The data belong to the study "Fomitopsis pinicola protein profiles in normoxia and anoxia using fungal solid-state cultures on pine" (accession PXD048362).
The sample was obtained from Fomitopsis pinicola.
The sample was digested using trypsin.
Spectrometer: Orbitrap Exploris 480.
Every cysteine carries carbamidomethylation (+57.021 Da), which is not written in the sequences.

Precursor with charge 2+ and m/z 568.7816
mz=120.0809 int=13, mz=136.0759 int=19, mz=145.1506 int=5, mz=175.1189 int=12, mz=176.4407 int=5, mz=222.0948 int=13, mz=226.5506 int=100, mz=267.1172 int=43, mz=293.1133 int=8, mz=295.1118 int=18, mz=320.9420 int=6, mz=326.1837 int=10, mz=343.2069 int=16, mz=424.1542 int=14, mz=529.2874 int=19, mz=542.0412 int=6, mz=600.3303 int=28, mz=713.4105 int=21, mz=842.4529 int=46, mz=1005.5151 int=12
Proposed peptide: MYELAWPAR
Probability correct: 99%
Modifications: none
Chemical formula: C53H77N13O13S
Theoretical neutral mass: 1135.5485 Da
Precursor mass error: +0.2 ppm
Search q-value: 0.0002
Order not shown by the fragments: P7-A8
Peak annotations: 136.0759 -> imm Y | 175.1189 -> y(1) | 267.1172 -> a(2) | 293.1133 -> internal YE | 295.1118 -> b(2) | 326.1837 -> y(3)-NH3 | 343.2069 -> y(3) | 424.1542 -> b(3) | 529.2874 -> y(4) | 600.3303 -> y(5) | 713.4105 -> y(6) | 842.4529 -> y(7) | 1005.5151 -> y(8)